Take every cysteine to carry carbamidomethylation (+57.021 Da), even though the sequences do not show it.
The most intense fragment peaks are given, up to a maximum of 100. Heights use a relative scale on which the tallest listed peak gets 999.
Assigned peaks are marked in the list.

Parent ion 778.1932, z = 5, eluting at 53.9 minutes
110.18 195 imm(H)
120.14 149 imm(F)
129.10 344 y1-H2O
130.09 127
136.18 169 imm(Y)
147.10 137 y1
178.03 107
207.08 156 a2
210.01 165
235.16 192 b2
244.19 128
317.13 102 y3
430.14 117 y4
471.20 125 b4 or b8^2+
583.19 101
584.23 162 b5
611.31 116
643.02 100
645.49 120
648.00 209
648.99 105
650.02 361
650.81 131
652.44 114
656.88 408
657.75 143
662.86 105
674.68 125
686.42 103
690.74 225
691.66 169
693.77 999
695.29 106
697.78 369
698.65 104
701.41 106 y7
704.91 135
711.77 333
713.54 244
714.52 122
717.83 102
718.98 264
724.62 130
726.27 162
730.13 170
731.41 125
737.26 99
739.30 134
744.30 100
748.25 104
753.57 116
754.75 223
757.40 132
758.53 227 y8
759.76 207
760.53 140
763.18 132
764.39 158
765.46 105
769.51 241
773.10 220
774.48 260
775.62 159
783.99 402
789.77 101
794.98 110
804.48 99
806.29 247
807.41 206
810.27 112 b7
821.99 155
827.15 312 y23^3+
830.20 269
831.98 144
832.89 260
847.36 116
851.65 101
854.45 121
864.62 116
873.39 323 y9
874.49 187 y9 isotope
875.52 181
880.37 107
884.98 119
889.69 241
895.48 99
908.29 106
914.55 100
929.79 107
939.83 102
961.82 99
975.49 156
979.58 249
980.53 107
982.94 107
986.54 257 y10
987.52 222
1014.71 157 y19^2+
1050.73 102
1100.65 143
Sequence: SFVHLEPMSHELPCGHTQTVQAHYILN(+0.98)GGTLLGLK as its M+1 isotope [fair]
Measured neutral mass: 3885.930 Da (M+1 peak)

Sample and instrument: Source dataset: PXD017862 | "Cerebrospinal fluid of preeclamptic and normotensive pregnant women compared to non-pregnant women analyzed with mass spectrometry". The sample comes from Homo sapiens. Sample details: material: cerebrospinal fluid; clinical group: non-pregnant. The proteins were cleaved with trypsin. MS instrument: Orbitrap Fusion Lumos | fragmentation: HCD. Fragment tolerance: 0.5 m/z.